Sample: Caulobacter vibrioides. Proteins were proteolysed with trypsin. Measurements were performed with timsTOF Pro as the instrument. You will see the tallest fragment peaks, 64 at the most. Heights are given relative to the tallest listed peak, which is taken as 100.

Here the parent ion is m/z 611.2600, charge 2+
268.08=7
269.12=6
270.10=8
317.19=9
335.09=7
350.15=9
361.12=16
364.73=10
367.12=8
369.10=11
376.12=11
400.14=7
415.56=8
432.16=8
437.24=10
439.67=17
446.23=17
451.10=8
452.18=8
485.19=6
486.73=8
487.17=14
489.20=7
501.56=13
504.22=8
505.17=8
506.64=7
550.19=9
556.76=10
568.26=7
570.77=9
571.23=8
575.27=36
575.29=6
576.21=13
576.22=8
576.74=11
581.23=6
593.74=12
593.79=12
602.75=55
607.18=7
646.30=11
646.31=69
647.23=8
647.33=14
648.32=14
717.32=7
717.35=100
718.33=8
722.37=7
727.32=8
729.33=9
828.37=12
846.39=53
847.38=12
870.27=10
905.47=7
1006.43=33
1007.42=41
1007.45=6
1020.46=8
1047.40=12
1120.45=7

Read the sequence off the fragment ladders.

Precursor m/z 611.2600 at 2+ works out to 1220.505 Da neutral mass.

y series, read from the C-terminus, beginning at water plus a proton (19.018):
y 317.19: +298.17 = unidentified residues
y 446.23: +129.04 = E
y 575.27: +129.04 = E
y 646.31: +71.04 = A
y 717.35: +71.04 = A
y 846.39: +129.04 = E
y 1006.43: +160.04 = C(+57.02)
Final y -> MH+: 215.08 = a gap consistent with N + T, or Q + S

Here is the b series, read from the N-terminus and starting from a proton (1.007):
b 376.12: +375.11 = unidentified residues
b 505.17: +129.05 = E
b 576.21: +71.04 = A
b 647.23: +71.02 = A
b 1047.40: +400.17 = unidentified residues
Last b ion to MH+ minus water: 156.10 = R

From b 1047.40, y 317.19 and the neutral mass: 142.07 = tentatively A + A

So far the sequence reads [215.08]C(+57.02)EAAEE[142.07]R, with masses in place of the unread parts.

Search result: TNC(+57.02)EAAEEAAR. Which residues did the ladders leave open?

215.08 = TN (calculated 215.091)
142.07 = AA (calculated 142.074)
Its calculated mass is 1220.509 Da, and the precursor gives 1220.505.

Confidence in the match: almost certain, 99%
Labelled peaks: 317.19 y3 | 446.23 y4 | 575.27 y5 | 646.31 y6 | 717.35 y7 | 846.39 y8 | 1006.43 y9 | 1120.45 y10 | 376.12 b3 | 505.17 b4 | 576.21 b5 | 647.23 b6 | 1047.40 b10 | 828.37 y8-H2O | 487.17 b4-H2O | 602.75 p-NH3++ | 361.12 C(+57.02)EA internal